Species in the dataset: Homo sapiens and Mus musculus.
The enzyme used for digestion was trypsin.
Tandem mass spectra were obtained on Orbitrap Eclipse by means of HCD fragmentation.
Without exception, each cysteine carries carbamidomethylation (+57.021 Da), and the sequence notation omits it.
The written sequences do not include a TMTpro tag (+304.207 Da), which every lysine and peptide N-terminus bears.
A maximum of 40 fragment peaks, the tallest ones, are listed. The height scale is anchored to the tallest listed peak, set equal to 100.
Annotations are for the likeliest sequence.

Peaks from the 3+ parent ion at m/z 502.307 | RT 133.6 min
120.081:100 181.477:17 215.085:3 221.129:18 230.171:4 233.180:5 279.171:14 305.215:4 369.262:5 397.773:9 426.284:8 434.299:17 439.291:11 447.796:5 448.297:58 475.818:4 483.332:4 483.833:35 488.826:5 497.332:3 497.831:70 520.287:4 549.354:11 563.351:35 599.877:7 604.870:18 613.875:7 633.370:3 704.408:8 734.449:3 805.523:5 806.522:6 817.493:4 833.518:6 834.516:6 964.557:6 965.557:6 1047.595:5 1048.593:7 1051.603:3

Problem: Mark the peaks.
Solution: 120.081 [immonium F]; 279.171 [y2]; 305.215 [tag ion]; 369.262 [b1^2]; 397.773 [b2^2]; 439.291 [b3-H2O^2]; 448.297 [b3^2]; 488.826 [b4-H2O^2]; 497.831 [b4^2]; 563.351 [b5^2]; 604.870 [b6-H2O^2]; 613.875 [b6^2]

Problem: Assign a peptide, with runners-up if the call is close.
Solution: KGTVMTFL
Match confidence: 0.99